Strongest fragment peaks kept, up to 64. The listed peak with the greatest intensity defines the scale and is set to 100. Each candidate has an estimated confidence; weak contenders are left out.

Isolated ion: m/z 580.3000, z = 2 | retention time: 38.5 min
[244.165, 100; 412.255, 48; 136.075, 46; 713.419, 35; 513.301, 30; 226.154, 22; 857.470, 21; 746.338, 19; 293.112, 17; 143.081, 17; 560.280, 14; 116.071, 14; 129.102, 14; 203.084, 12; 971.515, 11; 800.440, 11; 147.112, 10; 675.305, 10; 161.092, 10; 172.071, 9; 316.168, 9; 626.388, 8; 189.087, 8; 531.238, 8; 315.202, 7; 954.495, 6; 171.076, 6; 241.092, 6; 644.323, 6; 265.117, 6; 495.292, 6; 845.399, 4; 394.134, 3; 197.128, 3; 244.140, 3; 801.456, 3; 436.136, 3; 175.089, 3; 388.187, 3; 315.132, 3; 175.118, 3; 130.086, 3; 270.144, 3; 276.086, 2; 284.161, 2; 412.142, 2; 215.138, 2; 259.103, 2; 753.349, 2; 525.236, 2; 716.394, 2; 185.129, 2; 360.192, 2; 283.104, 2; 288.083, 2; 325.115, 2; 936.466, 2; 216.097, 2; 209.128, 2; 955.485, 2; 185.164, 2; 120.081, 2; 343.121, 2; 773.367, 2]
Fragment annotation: 147.112: y_1 +K | 244.165: y_2 +P | 315.202: y_3 +A | 412.255: y_4 +P | 513.301: y_5 +T | 626.388: y_6 +I | 713.419: y_7 +S | 857.470: y_9 +GS | 971.515: y_10 +N | 189.087: b_2 +ST | 845.399: b_9 | 129.102: y_1-H2O | 130.086: y_1-NH3 | 226.154: y_2-H2O | 495.292: y_5-H2O | 954.495: y_10-NH3 | 171.076: b_2-H2O | 343.121: b_4-NH3 | 161.092: a_2 | 172.071: int(NG) | 197.128: int(IT-H2O) | 215.138: int(IT) | 216.097: int(TN) | 241.092: int(NGS-H2O) | 259.103: int(NGS) | 270.144: int(TPA)
Suggested sequence: STNGSSITPAPK
ID confidence: very high
Modified residues: none
Elemental formula: C48H82N14O19
Error: -2.3 ppm
Matched intensity: 60%
Protein: AT-rich interactive domain-containing protein 3A (ARID3A, Q99856)
Organism: Homo sapiens

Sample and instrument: The sample was sourced from Homo sapiens. Method used for fragmentation: HCD.